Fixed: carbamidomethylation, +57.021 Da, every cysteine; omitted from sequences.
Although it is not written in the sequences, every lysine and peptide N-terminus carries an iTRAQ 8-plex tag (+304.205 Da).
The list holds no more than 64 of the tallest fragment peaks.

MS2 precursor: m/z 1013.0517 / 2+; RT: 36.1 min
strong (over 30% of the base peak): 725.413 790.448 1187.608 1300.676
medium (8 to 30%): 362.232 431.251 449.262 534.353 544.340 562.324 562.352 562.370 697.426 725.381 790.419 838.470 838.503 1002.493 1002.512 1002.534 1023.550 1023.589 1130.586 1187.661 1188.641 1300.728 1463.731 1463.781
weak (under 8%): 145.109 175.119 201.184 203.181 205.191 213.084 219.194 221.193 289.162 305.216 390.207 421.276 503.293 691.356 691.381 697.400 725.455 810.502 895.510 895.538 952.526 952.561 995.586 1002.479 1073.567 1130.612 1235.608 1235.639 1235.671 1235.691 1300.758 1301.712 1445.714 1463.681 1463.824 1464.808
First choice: GSIYIGGAPDVSTLTGGR [99%]
Modified residues: only the fixed ones; Precursor mass error: +2.1 ppm; Share of listed intensity explained: 64%; Bonds covered: 14 of 17; Protein match: Heparan sulfate proteoglycan 2 (HSPG2, A0ABI8AJX6); Neutral mass: 2024.089 Da
Peaks accounted for:
- 175.119: y1
- 289.162: y3
- 390.207: y4
- 503.293: y5
- 691.381: y7
- 790.448: y8
- 1002.512: y10
- 1073.567: y11
- 1130.586: y12
- 1187.608: y13
- 1300.676: y14
- 1463.731: y15
- 362.232: b1
- 449.262: b2
- 562.352: b3
- 725.413: b4
- 838.503: b5
- 895.510: b6
- 952.526: b7
- 1023.589: b8
- 1235.671: b10
- 1445.714: y15-H2O
- 431.251: b2-H2O
- 544.340: b3-H2O
- 421.276: a2
- 534.353: a3
- 810.502: a5
- 995.586: a8

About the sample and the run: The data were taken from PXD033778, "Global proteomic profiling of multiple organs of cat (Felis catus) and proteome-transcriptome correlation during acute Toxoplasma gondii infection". Organism(s): Felis catus. Sample conditions: time: 7 days post-infection. Proteins were cut into peptides with trypsin. The measurements were made on TripleTOF 5600.